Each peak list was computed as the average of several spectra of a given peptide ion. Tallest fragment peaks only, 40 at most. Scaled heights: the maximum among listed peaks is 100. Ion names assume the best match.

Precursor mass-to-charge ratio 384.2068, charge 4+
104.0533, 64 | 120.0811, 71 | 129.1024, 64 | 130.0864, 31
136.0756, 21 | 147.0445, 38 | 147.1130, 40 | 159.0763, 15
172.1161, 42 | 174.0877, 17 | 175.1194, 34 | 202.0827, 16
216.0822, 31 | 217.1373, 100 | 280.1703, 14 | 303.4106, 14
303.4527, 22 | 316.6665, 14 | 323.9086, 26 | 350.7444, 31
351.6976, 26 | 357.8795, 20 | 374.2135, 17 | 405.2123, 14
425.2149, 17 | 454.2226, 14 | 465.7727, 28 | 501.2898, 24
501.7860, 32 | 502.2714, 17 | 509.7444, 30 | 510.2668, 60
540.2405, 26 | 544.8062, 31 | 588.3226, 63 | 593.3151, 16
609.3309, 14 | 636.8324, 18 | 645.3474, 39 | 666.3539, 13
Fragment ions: y1 = 147.1130 | y6 2+ = 350.7444 | y8 2+ = 465.7727 | y9 2+ = 501.2898 | y10 2+ = 544.8062 | y11 2+ = 588.3226 | y12 2+ = 645.3474 | y1-H2O = 129.1024 | y1-NH3 = 130.0864 | y12-NH3 2+ = 636.8324 | a2 = 217.1373 | imm(M) = 104.0533
Best match: MINSSADDKRGIVK
Assignment confidence: high
PTMs: none | Formula: C63H112N20O22S | Calculated monoisotopic mass: 1532.7981 Da | Intensity explained: 44% | Residues whose order the peaks leave open: M1-I2, K9-V13

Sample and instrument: Species sampled: Escherichia coli. Peptide fragmentation: HCD.